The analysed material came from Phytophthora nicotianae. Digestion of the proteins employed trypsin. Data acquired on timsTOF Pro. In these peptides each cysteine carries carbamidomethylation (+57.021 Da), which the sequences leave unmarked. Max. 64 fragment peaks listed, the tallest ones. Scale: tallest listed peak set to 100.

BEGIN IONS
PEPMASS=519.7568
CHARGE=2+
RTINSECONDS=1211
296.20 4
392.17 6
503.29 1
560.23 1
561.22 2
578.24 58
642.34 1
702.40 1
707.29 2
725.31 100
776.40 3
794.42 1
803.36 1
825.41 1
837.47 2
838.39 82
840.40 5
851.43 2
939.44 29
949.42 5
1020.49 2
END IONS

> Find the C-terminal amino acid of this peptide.
Arginine, symbol R.

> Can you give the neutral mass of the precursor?
It is 1037.499 Da, since (m/z − 1.00728) × 2 gives that value.

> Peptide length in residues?
Residue count: 9.

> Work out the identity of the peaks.
y3 +GCR: 392.17
y5 +GE: 578.24
y6 +F: 725.31
y7 +L: 838.39
y8 +T: 939.44
y5-H2O: 560.23
y5-NH3: 561.22
b3-H2O: 296.20

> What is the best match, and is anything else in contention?
VTLFGEGCR [0.99]

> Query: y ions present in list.
y3, y5, y6, y7 and y8.

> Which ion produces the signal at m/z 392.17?
You are looking at y3 at m/z 392.17, which corresponds to the last 3 residues (GCR), charge 1+.